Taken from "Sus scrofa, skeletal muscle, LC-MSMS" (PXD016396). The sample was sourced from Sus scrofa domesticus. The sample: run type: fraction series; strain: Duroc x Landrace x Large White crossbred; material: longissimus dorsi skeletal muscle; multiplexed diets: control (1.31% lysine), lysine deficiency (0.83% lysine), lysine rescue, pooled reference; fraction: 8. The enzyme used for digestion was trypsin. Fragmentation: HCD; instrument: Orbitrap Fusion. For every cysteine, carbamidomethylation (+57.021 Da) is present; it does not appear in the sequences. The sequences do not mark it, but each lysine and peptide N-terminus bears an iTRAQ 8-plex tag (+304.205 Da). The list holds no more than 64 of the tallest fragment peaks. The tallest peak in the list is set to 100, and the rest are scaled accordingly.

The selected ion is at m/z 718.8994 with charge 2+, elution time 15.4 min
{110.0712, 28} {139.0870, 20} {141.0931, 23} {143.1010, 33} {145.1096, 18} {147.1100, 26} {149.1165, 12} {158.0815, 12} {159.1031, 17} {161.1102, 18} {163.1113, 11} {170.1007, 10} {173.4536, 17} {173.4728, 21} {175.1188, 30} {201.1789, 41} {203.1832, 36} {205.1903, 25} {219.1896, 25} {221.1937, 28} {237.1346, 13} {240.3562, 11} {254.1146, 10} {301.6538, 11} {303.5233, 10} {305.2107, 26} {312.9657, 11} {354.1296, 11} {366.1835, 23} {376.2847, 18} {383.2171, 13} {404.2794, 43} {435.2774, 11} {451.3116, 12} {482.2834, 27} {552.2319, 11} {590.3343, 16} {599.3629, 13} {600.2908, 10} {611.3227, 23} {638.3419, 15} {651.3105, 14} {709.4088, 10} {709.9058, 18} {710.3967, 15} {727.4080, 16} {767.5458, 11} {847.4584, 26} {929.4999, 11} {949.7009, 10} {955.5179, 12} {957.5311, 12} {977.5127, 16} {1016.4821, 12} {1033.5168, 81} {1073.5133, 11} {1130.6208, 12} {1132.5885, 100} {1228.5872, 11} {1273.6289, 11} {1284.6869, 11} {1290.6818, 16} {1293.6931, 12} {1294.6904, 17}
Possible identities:
  VGEHVEVHAR [0.99]
Modified residues: only the fixed ones
Elemental formula: C55[13C]7H101N20[15N]O18
Monoisotopic mass: 1435.7839 Da
Error: +0.3 ppm
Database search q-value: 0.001
Measured neutral mass: 1435.784 Da
Order not fixed by the main ion series: G2-E3, H8-A9
Annotated peaks: y1 +R 175.1188, y3 +HA 383.2171, y4 +V 482.2834, y5 +E 611.3227, y6 +V 710.3967, y7 +H 847.4584, y9 +GE 1033.5168, b1 +V 404.2794, b3 +GE 590.3343, b4 +H 727.4080, b6 +VE 955.5179, y3-NH3 366.1835, y9-NH3 1016.4821, a1 376.2847, p-H2O++ 709.9058, imm. H 110.0712, whole tag 305.2107